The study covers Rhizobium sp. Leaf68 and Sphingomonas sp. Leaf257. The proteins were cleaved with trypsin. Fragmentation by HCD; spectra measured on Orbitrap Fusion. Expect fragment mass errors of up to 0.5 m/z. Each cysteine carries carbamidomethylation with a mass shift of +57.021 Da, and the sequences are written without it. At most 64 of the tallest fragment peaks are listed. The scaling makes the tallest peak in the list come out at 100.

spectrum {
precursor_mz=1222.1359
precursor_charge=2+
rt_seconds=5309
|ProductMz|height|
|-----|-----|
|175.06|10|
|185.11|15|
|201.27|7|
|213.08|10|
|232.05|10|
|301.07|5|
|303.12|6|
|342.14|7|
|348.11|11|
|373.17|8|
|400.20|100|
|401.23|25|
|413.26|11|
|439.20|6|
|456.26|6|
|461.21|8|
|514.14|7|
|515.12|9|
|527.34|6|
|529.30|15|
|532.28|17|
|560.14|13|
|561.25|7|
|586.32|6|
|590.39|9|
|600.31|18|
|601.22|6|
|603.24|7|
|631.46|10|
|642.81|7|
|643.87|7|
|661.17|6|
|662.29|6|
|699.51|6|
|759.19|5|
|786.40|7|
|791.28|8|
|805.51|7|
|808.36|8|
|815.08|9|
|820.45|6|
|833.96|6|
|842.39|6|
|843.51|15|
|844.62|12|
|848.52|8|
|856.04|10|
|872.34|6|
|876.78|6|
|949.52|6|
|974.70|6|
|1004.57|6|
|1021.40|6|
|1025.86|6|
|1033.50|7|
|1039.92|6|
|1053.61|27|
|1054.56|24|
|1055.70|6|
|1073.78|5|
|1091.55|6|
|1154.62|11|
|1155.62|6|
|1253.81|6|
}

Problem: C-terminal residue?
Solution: It is arginine (R).

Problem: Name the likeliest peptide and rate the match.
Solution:
1) LVEAFACGTAAVVTPIGSVAEPAGR: 99%

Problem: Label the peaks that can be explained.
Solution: 175.06 = y1, 185.11 = a2, 213.08 = b2, 232.05 = y2, 303.12 = y3, 342.14 = b3, 400.20 = y4, 401.23 = y4+i, 413.26 = b4, 529.30 = y5, 532.28 = a5, 560.14 = b5, 600.31 = y6, 601.22 = y6+i, 603.24 = a6, 631.46 = b6, 699.51 = y7, 786.40 = y8, 791.28 = b7, 820.45 = a8, 843.51 = y9, 848.52 = b8, 949.52 = b9, 1053.61 = y11, 1091.55 = b11, 1154.62 = y12, 1155.62 = y12+i, 1253.81 = y13

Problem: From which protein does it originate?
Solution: Branched-chain-amino-acid aminotransferase (HLV41_11260, A0A7Y7QX22, Sphingomonas sanguinis), residues 305 to 329 (shared; other genes: 4).

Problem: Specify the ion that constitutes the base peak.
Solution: That's y4 at m/z 400.20, in other words the last 4 residues (PAGR), charge 1+.

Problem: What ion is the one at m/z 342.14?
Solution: m/z 342.14: b3, the first 3 residues (LVE), charge 1+.

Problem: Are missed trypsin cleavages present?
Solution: Count: 0.